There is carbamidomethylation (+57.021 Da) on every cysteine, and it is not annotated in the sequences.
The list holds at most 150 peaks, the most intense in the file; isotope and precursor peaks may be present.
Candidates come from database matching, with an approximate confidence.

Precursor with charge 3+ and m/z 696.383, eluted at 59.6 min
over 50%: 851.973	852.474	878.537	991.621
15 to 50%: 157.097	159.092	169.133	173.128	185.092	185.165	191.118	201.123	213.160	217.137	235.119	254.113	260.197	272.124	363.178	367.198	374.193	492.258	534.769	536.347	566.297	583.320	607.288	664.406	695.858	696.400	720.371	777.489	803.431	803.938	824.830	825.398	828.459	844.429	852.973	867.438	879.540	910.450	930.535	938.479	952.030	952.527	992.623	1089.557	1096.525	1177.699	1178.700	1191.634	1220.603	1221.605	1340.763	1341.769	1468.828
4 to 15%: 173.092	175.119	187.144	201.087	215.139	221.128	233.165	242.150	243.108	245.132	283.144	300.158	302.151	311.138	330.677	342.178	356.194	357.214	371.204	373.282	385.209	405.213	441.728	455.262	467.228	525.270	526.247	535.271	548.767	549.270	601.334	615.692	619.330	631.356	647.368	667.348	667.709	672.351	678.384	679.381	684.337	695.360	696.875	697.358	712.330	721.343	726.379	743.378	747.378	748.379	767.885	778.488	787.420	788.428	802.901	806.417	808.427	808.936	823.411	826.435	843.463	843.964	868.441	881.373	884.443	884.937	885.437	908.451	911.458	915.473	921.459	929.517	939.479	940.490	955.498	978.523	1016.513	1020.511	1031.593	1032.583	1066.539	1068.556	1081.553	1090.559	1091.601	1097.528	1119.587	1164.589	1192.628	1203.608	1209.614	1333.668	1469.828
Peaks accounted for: 260.197: y2 | 373.282: y3 | 187.144: y3 2+ | 536.347: y4 | 664.406: y5 | 777.489: y6 | 878.537: y7 | 991.621: y8 | 1177.699: y9 | 1340.763: y10 | 1468.828: y11 | 851.973: y13 2+ | 952.030: y15 2+ | 185.092: b2 | 272.124: b3 | 385.209: b4 | 747.378: b7 | 374.193: b7 2+ | 910.450: b8 | 1096.525: b9 | 548.767: b9 2+ | 1209.614: b10 | 843.463: y13-NH3 2+ | 254.113: b3-H2O | 367.198: b4-H2O | 767.885: b13-NH3 2+ | 157.097: a2 | 357.214: a4 | 363.178: int PHQ | 405.213: int LQY | 159.092: imm. W | 549.270: b9 2+ iso1 | 778.488: y6 iso1 | 843.964: y13-NH3 2+ iso1 | 852.474: y13 2+ iso1 | 852.973: y13 2+ iso2 | 879.540: y7 iso1 | 911.458: b8 iso1 | 952.527: y15 2+ iso1 | 992.623: y8 iso1 | 1097.528: b9 iso1 | 1178.700: y9 iso1 | 1341.769: y10 iso1 | 1469.828: y11 iso1
Suggested sequence: SPSIPHQYWLTLQYLLK
Probability correct: 0.99
Other possibilities: nothing close
Molecular formula: C101H151N23O25 | Calculated monoisotopic mass: 2086.1251 Da | Explained intensity: 42% | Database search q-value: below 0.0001 | From protein: Phosphatidylinositol 3-kinase regulatory subunit alpha (PIK3R1, P27986) | Protein positions: 229-245 | Organism: Homo sapiens | Order not fixed by the main ion series: S1-P2, P5-H6, L16-K17

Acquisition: The sample was taken from Homo sapiens. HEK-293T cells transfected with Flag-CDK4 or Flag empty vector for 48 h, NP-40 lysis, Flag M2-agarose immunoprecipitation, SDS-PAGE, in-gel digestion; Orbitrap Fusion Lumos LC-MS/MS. Recorded for this sample: strain: HEK-293T; material: cells; genotype: Flag empty vector; treatment: anti-Flag immunoprecipitation; time: 48 h after transfection; extract: Flag M2-agarose pull-down, SDS-PAGE. Proteolysis was carried out with trypsin. Spectra from Orbitrap Fusion Lumos, fragmentation method HCD.